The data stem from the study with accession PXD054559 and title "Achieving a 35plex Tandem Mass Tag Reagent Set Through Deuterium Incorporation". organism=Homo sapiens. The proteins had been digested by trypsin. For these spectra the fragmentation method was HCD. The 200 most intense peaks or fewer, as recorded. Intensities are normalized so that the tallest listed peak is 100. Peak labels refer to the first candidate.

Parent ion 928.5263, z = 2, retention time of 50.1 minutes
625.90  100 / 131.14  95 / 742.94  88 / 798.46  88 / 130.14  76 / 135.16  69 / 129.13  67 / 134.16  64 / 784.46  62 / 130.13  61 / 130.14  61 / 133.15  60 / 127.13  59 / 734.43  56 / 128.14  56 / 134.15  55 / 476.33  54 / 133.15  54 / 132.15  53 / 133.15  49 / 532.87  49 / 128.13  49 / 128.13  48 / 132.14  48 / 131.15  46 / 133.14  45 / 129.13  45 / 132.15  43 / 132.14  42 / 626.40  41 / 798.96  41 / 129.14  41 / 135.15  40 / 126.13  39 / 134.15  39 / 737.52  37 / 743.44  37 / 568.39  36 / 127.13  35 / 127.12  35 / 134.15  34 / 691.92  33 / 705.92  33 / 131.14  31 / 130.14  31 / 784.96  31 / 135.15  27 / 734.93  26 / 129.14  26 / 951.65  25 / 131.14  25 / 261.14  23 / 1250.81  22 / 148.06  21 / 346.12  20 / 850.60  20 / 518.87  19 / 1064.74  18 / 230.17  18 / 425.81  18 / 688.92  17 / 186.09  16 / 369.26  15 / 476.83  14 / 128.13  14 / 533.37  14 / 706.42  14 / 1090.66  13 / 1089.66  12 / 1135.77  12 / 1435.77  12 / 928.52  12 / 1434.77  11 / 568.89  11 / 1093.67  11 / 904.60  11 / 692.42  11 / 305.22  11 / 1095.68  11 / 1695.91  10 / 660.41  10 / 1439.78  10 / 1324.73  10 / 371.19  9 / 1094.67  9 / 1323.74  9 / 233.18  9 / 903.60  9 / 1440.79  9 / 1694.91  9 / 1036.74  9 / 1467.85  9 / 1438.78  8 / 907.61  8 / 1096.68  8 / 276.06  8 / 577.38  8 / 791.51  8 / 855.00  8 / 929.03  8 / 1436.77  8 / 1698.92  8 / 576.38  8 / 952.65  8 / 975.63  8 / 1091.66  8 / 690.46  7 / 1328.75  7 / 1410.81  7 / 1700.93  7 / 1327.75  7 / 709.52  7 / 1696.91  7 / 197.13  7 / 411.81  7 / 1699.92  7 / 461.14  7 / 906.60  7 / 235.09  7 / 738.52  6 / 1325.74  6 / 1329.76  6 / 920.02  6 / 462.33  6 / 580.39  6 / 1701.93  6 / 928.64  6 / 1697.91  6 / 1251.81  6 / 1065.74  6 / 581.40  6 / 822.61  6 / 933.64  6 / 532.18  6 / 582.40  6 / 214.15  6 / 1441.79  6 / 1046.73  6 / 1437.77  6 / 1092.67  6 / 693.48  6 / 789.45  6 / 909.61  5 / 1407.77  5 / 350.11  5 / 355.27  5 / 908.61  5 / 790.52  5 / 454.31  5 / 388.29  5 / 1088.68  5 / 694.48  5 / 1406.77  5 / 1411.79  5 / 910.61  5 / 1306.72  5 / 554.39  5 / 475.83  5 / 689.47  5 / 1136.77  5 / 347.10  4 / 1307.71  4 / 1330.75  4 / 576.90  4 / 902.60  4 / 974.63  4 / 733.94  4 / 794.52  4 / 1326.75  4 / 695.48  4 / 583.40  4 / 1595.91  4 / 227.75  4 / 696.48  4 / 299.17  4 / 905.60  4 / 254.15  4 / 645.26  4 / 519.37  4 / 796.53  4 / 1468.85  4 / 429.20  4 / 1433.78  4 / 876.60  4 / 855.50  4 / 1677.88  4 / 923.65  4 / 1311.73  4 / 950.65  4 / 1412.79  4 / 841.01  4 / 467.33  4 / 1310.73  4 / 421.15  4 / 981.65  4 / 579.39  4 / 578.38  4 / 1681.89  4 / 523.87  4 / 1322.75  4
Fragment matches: 148.06 y1, 261.14 y2, 737.52 b1, 850.60 b2, 951.65 b3, 1064.74 b4, 1135.77 b5, 568.39 b5^2, 1250.81 b6, 625.90 b6^2, 705.92 b7^2, 1467.85 b8, 734.43 b8^2, 1595.91 b9, 798.46 b9^2, 855.00 b10^2, 371.19 y3-H2O, 429.20 y4-NH3, 933.64 b3-H2O, 1046.73 b4-H2O, 789.45 b9-H2O^2, 709.52 a1, 822.61 a2, 923.65 a3, 1036.74 a4, 920.02 parent-NH3^2, 928.52 parent^2, 186.09 int. GQ, 276.06 int. DC(+57.02), 299.17 int. GQL, 346.12 int. C(+57.02)GQ, 347.10 int. ADC(+57.02), 461.14 int. DC(+57.02)GQ, 305.22 intact tag, 126.13 reporter, 127.12 reporter, 127.13 reporter, 127.13 reporter, 128.13 reporter, 128.13 reporter, 128.13 reporter, 128.14 reporter, 129.13 reporter, 129.13 reporter, 129.14 reporter, 129.14 reporter, 130.13 reporter, 130.14 reporter, 130.14 reporter, 130.14 reporter, 131.14 reporter, 131.14 reporter, 131.14 reporter, 131.15 reporter, 132.14 reporter, 132.14 reporter, 132.15 reporter, 132.15 reporter, 133.14 reporter, 133.15 reporter, 133.15 reporter, 133.15 reporter, 134.15 reporter, 134.15 reporter, 134.15 reporter, 134.16 reporter, 135.15 reporter, 135.15 reporter, 135.16 reporter, 568.89 b5^2 13C, 626.40 b6^2 13C, 706.42 b7^2 13C, 734.93 b8^2 13C, 738.52 b1 13C, 798.96 b9^2 13C, 855.50 b10^2 13C, 929.03 parent^2 13C, 952.65 b3 13C, 1065.74 b4 13C, 1136.77 b5 13C, 1251.81 b6 13C, 1468.85 b8 13C
Sequence: (+304.21)-K(+304.21)ITIADC(+57.02)GQLE [0.99]
Molecular formula: C68[13C]14H140N16[15N]4O25S
Backbone bonds with an ion: 10 of 10
From protein: Peptidyl-prolyl cis-trans isomerase A (PPIA, P62937)
Residues: 155-165
Residues the ladder does not order: none